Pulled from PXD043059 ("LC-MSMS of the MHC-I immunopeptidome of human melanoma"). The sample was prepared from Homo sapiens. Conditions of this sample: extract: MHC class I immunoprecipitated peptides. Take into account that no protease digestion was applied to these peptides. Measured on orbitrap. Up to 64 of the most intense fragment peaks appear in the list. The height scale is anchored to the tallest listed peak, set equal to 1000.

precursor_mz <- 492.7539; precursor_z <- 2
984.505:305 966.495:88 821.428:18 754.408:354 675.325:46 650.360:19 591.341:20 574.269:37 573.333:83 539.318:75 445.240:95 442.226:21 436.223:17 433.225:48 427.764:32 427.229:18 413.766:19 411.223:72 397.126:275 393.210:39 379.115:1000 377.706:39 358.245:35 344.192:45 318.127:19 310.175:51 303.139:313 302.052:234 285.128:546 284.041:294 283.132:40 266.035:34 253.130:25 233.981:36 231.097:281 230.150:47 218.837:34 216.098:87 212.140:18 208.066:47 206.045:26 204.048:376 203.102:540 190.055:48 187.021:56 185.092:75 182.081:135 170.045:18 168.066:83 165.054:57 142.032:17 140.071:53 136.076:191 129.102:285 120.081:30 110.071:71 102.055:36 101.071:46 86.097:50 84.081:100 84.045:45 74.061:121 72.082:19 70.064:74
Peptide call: TESQKTKY
Probability: 99%
Other candidates: none
Formula: C42H69N11O16 | Theoretical neutral mass: 983.4924 Da | Bond coverage: 7 of 7 | Species: Homo sapiens | Precursor neutral mass: 983.493 Da | Order not fixed by the main ion series: none
Peak annotations: a2 = 203.102, y6 = 754.408, b2 = 231.097, imm(Y) = 136.076, y1 = 182.081, a1 = 74.061, imm(K-NH3) = 84.081, int. SQKT = 445.240, y4 = 539.318, y3 = 411.223, y2 = 310.175, y7-H2O²⁺ = 433.225, imm(Q) = 101.071, b6 = 675.325, imm(E-H2O) = 84.045, int. SQK = 344.192, y3-H2O = 393.210, y6²⁺ = 377.706, imm(E) = 102.055, int. KTK = 358.245, y7²⁺ = 442.226, b3 = 318.127